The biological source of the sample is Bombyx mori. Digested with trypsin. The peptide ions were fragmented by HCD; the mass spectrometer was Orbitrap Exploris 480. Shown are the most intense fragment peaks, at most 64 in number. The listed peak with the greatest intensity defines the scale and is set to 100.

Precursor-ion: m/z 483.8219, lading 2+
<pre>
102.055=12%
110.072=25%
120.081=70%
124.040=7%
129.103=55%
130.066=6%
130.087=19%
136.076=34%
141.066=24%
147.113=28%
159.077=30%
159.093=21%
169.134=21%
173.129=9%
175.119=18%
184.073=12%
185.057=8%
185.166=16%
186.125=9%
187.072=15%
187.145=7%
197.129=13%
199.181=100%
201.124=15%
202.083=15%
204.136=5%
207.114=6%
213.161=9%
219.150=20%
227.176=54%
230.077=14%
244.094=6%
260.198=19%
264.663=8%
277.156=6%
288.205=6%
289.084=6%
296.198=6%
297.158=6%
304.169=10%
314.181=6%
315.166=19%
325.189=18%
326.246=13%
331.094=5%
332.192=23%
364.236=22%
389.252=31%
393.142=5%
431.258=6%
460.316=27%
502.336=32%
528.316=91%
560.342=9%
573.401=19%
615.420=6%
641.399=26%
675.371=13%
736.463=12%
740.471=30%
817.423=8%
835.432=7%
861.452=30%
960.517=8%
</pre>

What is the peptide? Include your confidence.
#1 LIVLPVQGK [99%]

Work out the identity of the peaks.
199.181 = a2; 528.316 = y5; 129.103 = y1-H2O; 227.176 = b2; 740.471 = y7; 147.113 = y1; 641.399 = y6; 332.192 = y3; 315.166 = y3-NH3; 130.087 = y1-NH3; 325.189 = int. PVQ; 326.246 = b3; 186.125 = y2-H2O; 264.663 = y5++; 431.258 = y4; 314.181 = y3-H2O; 204.136 = y2
Probably co-isolated: IIHPETGSLLTLR (3+), giving 175.119 = y1; 288.205 = y2; 364.236 = b3; 389.252 = y3; 502.336 = y4; 615.420 = y5; 835.432 = b8